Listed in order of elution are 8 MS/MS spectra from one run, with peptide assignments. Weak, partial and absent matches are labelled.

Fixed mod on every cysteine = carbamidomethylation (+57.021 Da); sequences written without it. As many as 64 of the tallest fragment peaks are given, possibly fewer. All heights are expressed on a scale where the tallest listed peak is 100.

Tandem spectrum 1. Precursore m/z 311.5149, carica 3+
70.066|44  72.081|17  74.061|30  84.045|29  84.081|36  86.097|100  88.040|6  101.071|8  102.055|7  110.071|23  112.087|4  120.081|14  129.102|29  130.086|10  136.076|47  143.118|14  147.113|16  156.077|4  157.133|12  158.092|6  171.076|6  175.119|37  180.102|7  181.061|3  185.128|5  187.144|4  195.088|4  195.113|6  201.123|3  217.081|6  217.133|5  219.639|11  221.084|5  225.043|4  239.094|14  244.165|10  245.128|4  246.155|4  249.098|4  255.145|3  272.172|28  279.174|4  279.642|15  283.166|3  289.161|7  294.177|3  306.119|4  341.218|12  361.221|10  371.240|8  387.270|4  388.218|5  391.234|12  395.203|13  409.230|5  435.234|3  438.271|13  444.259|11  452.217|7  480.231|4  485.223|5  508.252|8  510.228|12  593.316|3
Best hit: unknown
Measured neutral mass: 931.523 Da

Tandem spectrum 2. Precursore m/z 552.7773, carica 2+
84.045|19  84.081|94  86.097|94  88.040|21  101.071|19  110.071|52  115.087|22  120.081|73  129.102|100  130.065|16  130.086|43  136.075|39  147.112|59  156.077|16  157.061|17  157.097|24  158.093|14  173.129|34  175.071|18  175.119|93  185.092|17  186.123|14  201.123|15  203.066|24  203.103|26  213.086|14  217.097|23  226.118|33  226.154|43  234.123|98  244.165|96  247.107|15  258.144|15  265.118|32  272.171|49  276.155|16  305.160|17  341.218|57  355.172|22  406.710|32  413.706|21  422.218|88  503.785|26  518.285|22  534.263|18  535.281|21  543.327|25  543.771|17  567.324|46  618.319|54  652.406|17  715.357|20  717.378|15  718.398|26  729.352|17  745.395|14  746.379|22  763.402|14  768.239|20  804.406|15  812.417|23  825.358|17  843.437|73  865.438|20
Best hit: SNGQTVIEEK
Confidence in the match: 55%
Lower-ranked matches: other 45%
Measured neutral mass: 1103.540 Da
Marked peaks:
- imm(E-H2O), 84.045
- imm(K-NH3), 84.081
- imm(L/I), 86.097
- imm(Q), 101.071
- y1-H2O+, 129.102
- y1-NH3+, 130.086
- y1+, 147.112
- y2-H2O+, 258.144
- y2+, 276.155
- y4+, 518.285
- parent-H2O++, 543.771
- y6+, 718.398

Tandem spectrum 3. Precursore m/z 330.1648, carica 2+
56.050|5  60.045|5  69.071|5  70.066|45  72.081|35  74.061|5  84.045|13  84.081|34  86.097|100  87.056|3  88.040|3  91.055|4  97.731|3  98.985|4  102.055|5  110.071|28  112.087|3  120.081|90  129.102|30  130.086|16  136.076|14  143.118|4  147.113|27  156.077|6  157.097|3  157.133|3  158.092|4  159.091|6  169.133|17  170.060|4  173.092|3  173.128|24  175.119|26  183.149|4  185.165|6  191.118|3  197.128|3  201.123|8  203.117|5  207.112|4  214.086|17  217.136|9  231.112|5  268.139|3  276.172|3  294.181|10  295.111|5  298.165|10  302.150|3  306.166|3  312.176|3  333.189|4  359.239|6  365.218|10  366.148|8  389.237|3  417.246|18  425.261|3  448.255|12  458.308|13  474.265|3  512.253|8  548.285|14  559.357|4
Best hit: unidentified
Measured neutral mass: 658.315 Da

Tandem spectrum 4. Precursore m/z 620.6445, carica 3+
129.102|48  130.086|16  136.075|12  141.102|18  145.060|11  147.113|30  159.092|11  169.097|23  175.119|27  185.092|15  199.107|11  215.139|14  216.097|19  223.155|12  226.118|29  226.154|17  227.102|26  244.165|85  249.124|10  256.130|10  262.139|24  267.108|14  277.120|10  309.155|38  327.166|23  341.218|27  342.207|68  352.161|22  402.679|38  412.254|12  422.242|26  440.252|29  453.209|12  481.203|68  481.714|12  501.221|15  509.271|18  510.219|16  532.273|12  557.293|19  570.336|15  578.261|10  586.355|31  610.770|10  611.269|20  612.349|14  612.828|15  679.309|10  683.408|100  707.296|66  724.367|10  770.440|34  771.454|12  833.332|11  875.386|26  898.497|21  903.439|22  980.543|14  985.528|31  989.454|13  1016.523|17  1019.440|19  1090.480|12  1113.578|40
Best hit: unknown
Measured neutral mass: 1858.912 Da

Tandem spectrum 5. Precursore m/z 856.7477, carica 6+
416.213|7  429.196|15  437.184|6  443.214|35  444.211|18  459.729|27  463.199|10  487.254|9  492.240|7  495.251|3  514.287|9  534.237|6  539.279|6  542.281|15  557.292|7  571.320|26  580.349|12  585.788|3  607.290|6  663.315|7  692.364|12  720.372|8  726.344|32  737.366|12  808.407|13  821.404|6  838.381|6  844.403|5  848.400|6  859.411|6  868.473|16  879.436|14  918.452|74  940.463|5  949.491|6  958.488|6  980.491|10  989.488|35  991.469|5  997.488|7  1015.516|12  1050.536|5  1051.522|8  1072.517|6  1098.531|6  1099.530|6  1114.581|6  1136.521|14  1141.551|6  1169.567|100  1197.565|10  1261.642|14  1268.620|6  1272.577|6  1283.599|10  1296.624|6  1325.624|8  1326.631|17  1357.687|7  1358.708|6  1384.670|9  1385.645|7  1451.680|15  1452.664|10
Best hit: not identified
Measured neutral mass: 5134.443 Da

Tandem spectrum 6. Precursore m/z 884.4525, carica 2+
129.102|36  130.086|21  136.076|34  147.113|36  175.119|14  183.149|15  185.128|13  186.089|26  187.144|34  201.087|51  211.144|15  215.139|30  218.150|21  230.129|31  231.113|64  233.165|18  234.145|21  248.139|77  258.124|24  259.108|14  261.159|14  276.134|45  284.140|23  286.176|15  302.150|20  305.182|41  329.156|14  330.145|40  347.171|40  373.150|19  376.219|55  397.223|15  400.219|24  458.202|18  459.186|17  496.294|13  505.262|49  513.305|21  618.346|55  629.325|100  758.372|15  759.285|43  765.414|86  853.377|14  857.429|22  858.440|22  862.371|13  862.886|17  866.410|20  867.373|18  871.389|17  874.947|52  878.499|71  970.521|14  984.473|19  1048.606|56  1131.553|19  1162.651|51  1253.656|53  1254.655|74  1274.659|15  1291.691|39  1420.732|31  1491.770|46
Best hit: no confident match
Measured neutral mass: 1766.890 Da
Seems to contain ions of: QFAEENGLLFLEASAK (2+, m/z 883.95): y1+ 147.113, y2+ 218.150, b2+ 276.134, y3+ 305.182, b3+ 347.171, y4+ 376.219, y5+ 505.262, y6+ 618.346, y7+ 765.414, y8+ 878.499, y10+ 1048.606, y11+ 1162.651, y12+ 1291.691, y13+ 1420.732, y14+ 1491.770

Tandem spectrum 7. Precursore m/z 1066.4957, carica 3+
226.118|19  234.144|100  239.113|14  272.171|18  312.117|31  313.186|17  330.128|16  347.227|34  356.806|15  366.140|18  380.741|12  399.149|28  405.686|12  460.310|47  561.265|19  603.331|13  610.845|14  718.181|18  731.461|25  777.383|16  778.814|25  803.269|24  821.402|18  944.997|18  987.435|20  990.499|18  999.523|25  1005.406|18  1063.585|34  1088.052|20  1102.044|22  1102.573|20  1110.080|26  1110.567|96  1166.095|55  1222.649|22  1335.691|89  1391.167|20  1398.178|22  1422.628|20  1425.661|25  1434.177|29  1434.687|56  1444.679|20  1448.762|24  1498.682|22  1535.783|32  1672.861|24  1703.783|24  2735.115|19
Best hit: unassigned
Measured neutral mass: 3196.465 Da

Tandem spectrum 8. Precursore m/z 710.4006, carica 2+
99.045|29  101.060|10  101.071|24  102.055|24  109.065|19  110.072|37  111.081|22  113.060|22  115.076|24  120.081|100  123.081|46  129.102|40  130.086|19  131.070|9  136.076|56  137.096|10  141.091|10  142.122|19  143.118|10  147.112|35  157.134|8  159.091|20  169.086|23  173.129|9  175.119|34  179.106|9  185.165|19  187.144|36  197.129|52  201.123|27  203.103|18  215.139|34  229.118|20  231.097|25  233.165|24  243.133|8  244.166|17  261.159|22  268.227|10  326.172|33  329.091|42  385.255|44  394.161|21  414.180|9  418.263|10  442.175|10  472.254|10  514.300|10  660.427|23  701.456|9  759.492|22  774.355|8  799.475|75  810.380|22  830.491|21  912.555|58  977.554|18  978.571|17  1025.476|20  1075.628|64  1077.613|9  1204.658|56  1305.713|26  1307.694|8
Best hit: unassigned
Measured neutral mass: 1418.787 Da

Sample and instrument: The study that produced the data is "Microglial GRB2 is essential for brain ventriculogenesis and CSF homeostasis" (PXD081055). The sample was prepared from Mus musculus. Recorded for this sample: material: whole brain; genotype: microglia-specific Grb2 knockout (Cx3cr1-Cre Grb2 fl/fl); health: hydrocephalus. Enzyme used for proteolysis: trypsin. Spectra were recorded on Q Exactive Plus using HCD fragmentation.